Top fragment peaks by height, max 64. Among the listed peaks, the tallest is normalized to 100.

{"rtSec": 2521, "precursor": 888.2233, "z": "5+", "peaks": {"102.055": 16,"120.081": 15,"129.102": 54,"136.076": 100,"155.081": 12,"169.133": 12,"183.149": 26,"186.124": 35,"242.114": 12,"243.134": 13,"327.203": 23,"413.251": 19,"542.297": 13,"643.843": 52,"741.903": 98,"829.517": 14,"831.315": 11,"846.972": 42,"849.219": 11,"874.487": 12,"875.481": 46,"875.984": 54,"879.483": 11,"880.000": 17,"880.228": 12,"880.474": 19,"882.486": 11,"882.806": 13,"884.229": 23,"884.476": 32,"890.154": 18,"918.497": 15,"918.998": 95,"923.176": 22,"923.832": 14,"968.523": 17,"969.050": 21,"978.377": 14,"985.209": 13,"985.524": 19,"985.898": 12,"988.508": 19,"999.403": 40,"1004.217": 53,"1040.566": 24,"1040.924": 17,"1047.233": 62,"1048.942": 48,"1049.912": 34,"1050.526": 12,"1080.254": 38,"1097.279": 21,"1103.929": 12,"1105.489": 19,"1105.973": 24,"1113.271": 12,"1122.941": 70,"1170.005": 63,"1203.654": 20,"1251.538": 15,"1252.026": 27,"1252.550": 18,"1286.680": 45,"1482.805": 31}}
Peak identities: 102.055 = immonium E, 120.081 = immonium F, 129.102 = y1-H2O, 136.076 = immonium Y, 155.081 = int. GP, 242.114 = int. SGP, 243.134 = int. LE, 643.843 = y11^2, 741.903 = y13^2, 846.972 = y15^2, 875.481 = y16^2, 875.984 = y16^2 M+1, 918.998 = y17^2, 968.523 = y18^2, 999.403 = b17^2, 1048.942 = b18^2, 1105.489 = b19^2, 1170.005 = b20^2, 1251.538 = b21^2, 1286.680 = y11, 1482.805 = y13
Candidate: SENHYAEFSECSMKPQEVLEYVSGPIPVPEEGEVLVRMK
Posterior probability: 0.90
Could also be: none
Chemical formula: C195H302N48O64S3 | Matched intensity: 49% | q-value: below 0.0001 | Species: Akkermansia muciniphila | Neutral mass: 4436.080 Da | Order not shown by the fragments: S1-E17, P25-I26, P27-V28, P29-K39

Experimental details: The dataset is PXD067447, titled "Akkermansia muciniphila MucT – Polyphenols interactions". The sample originates from Akkermansia muciniphila ATCC BAA-835. Sample conditions: strain: MucT (ATCC BAA-835); material: cells; medium: basal medium; treatment: vehicle control; time: 21 h. For digestion, trypsin was used. Spectra from Orbitrap Exploris 480, fragmentation method HCD.